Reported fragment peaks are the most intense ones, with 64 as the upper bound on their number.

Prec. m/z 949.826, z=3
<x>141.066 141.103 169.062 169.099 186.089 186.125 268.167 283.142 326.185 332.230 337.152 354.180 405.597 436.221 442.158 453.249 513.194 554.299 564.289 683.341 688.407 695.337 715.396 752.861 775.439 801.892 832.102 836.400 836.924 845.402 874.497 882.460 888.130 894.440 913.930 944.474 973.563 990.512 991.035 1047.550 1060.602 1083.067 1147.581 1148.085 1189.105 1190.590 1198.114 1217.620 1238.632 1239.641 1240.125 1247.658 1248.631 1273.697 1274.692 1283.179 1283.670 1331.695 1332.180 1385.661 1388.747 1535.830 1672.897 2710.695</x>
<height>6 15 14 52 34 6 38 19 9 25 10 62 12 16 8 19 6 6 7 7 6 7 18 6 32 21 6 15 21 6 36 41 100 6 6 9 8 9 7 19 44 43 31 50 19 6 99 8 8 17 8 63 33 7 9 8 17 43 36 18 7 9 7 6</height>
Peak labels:
332.230,y3
688.407,y6
775.439,y7
874.497,y8
973.563,y9
1060.602,y10
1273.697,y12
1388.747,y13
1535.830,y14
1672.897,y15
836.924,y15^2
990.512,y18^2
1047.550,y19^2
1083.067,y20^2
1147.581,y21^2
1198.114,y22^2
1247.658,y23^2
1283.179,y24^2
1331.695,y25^2
888.130,y25^3
186.089,b2
283.142,b3
354.180,b4
453.249,b5
554.299,b6
683.341,b7
894.440,b17^2
1189.105,y22-18^2
1238.632,y23-18^2
169.062,b2-17
337.152,b4-17
436.221,b5-17
836.400,b16-17^2
326.185,a4
141.103,int PA-28
169.099,int PA
186.125,int GK
268.167,int PAV
1148.085,y21^2+i
1274.692,y12+i
1283.670,y24^2+i
Top hit: ANPAVTEANGHIHFDNVSVVSLQDGKK (0.99)
Modified residues: none
Molecular formula: C123H195N37O41
Share of listed intensity explained: 78%
Bonds covered: 18 of 26
Species: Homo sapiens

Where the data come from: Sample organism: Homo sapiens. Note that fragmentation was by HCD.